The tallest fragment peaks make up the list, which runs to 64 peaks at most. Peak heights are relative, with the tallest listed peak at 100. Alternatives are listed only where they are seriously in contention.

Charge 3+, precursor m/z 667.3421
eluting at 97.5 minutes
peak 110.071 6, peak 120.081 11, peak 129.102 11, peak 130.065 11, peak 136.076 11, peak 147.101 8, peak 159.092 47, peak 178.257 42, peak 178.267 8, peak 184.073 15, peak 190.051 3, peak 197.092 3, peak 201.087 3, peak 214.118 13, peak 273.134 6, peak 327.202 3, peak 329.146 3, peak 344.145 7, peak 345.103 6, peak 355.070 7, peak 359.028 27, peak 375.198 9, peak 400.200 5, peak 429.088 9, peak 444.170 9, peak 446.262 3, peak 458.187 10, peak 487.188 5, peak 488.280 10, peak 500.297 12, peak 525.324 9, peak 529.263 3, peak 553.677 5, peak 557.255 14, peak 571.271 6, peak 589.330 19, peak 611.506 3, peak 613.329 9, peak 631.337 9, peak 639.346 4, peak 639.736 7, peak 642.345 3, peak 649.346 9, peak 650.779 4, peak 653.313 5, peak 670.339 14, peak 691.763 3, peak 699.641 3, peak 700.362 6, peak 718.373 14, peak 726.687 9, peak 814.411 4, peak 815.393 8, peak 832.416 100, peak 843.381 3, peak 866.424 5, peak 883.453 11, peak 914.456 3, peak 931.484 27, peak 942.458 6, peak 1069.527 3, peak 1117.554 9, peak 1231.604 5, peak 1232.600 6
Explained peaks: 159.092: imm W | 197.092: b2-17 | 201.087: y2-18 | 214.118: b2 | 327.202: internal IVN | 329.146: b3 | 344.145: internal DDI | 345.103: internal NDD | 375.198: y3 | 400.200: internal VNW | 444.170: b4 | 458.187: internal NDDI | 488.280: y4 | 529.263: a5 | 557.255: b5 | 589.330: y5 | 642.345: a6 | 653.313: b6-17 | 670.339: b6 | 700.362: y6-18 | 718.373: y6 | 814.411: y7-18 | 815.393: y7-17 | 832.416: y7 | 866.424: b8-17 | 883.453: b8 | 914.456: y8-17 | 931.484: y8 | 942.458: y16-17^2+ | 1069.527: b9 | 1117.554: y9 | 1231.604: y10 | 1232.600: y10 isotope
Hits:
- VNDDIIVNWVNETLREA, secure
Modifications: none
Chemical formula: C87H138N24O30
Error: +1.7 ppm
Intensity explained: 59%
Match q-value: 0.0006
Source protein: Plastin-2 (LCP1, P13796)
Protein positions: 516-532

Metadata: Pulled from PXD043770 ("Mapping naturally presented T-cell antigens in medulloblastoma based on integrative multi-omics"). Sample organism: Homo sapiens. Conditions of this sample: material: brain tumor tissue; clinical group: medulloblastoma; extract: HLA class II immunoprecipitation (Tü39 and L243). Enzyme field: none; sample not digested. Data were collected with HCD fragmentation on Orbitrap Fusion Lumos.